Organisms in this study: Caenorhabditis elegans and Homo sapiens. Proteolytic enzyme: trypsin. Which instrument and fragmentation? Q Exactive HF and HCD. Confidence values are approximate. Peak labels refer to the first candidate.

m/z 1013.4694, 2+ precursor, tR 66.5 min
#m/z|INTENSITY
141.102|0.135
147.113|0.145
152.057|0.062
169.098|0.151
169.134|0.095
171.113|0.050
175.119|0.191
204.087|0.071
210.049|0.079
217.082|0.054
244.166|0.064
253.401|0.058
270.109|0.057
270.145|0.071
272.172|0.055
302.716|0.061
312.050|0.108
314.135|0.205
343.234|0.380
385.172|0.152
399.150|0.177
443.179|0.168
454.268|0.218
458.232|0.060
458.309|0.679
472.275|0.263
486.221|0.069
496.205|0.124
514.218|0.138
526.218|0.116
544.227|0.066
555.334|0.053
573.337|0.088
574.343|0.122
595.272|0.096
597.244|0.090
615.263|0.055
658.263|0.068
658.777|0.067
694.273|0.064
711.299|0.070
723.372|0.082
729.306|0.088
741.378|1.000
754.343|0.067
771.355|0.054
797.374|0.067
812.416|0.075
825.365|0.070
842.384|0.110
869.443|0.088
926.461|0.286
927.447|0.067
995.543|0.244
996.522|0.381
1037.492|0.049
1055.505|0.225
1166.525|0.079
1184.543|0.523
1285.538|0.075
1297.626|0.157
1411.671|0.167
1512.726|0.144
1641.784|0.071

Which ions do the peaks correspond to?
mz,ion
147.113,y1
343.234,y3
472.275,y4
741.378,y7
812.416,y8
869.443,y9
926.461,y10
1055.505,y11
1184.543,y12
1297.626,y13
1411.671,y14
1512.726,y15
169.098,b2
270.145,b3
385.172,b4
514.218,b5
615.263,b6
729.306,b7
842.384,b8
454.268,y4-H2O
723.372,y7-H2O
1037.492,y11-H2O
1166.525,y12-H2O
496.205,b5-H2O
711.299,b7-H2O
825.365,b8-NH3
141.102,a2
486.221,a5
217.082,TD internal
270.109,PGD internal
314.135,PTD internal
399.150,PGDE internal
443.179,PTDE internal
544.227,PTDET internal
595.272,PGDEPV internal

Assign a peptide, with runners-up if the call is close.
APTDETNIEEGGAPGDEPVK
Chance of being right: 0.99

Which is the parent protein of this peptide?
Caveolin-1 (cav-1, Q94051, Caenorhabditis elegans), residues 53 to 72.